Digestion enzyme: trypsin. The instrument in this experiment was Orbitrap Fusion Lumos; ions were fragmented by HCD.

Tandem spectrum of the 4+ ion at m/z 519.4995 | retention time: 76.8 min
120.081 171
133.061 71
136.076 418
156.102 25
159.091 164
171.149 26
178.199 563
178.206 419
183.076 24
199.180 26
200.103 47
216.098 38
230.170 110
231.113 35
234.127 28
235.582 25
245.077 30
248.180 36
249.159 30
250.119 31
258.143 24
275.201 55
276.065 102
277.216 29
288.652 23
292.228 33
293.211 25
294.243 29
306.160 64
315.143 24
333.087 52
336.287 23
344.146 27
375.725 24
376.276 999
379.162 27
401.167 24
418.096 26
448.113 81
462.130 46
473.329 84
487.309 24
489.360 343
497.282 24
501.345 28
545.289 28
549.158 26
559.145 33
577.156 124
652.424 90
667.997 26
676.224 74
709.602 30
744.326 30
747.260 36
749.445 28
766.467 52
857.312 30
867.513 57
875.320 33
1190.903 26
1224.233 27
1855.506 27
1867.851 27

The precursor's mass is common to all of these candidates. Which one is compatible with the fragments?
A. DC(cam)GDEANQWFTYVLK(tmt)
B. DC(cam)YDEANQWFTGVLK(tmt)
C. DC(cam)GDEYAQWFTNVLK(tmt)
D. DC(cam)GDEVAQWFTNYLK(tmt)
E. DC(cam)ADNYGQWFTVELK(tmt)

DC(cam)GDEVAQWFTNYLK(tmt), candidate D. Ion types: b and y; matched: 6 for A, 3 for B, 6 for C, 12 for D and 4 for E.

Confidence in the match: high, 99%
Peak identities:
y(1) +K(tmt)	376.276
y(2) +L	489.360
y(3) +Y	652.424
y(4) +N	766.467
y(5) +T	867.513
b(2) +DC(cam)	276.065
b(3) +G	333.087
b(4) +D	448.113
b(5) +E	577.156
b(6) +V	676.224
b(7) +A	747.260
b(8) +Q	875.320
y(4)-NH3	749.445
b(5)-H2O	559.145
b(8)-H2O	857.312
a(5)	549.158
internal AQ	200.103
internal TN	216.098
internal DE	245.077
internal QW	315.143
internal DEV	344.146
internal TNY	379.162
internal GDEV	401.167
internal C(cam)GDE	462.130
immonium F	120.081
immonium Y	136.076
immonium W	159.091
intact tag	230.170